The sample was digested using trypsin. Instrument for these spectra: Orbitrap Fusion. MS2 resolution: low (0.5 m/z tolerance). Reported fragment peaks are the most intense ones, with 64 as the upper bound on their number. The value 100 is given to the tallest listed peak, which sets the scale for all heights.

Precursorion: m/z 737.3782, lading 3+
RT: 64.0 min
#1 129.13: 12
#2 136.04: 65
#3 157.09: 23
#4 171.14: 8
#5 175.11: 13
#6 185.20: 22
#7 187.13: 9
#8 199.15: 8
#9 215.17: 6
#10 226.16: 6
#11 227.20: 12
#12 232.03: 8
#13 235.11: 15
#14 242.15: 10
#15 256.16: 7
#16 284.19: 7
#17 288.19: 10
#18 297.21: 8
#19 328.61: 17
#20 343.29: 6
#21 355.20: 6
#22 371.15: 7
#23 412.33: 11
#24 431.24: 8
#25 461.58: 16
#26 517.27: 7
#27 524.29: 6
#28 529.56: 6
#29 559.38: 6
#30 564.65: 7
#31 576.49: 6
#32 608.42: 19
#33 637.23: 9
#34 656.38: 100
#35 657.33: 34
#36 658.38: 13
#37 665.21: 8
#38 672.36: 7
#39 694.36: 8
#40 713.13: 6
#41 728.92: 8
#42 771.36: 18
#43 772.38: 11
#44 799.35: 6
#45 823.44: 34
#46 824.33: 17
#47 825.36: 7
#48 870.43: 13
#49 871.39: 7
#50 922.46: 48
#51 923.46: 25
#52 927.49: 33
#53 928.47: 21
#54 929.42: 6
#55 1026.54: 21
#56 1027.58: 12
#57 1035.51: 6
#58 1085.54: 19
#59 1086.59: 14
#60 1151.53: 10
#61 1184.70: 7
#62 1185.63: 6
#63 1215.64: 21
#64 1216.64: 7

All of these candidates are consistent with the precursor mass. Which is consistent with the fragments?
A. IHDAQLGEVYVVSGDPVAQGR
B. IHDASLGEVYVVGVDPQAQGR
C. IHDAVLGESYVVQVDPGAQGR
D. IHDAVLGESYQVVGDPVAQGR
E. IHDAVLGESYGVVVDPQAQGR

The answer is B, IHDASLGEVYVVGVDPQAQGR.

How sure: 99%
Peak labels:
m/z 136.04: Imm-Y
m/z 157.09: y(1)-H2O
m/z 175.11: y(1)
m/z 215.17: y(2)-NH3
m/z 232.03: y(2)
m/z 328.61: y(6)²⁺
m/z 412.33: b(8)²⁺
m/z 431.24: y(4)
m/z 524.29: b(5)
m/z 559.38: y(5)
m/z 637.23: b(6)
m/z 656.38: y(6)
m/z 657.33: y(6)+i
m/z 694.36: b(7) or y(13)²⁺
m/z 771.36: y(7)
m/z 772.38: y(7)+i
m/z 823.44: b(8)
m/z 824.33: b(8)+i
m/z 870.43: y(8)
m/z 871.39: y(8)+i
m/z 922.46: b(9)
m/z 923.46: b(9)+i
m/z 927.49: y(9)
m/z 928.47: y(9)+i
m/z 1026.54: y(10)
m/z 1027.58: y(10)+i
m/z 1085.54: b(10)
m/z 1086.59: b(10)+i
m/z 1184.70: b(11)
m/z 1185.63: b(11)+i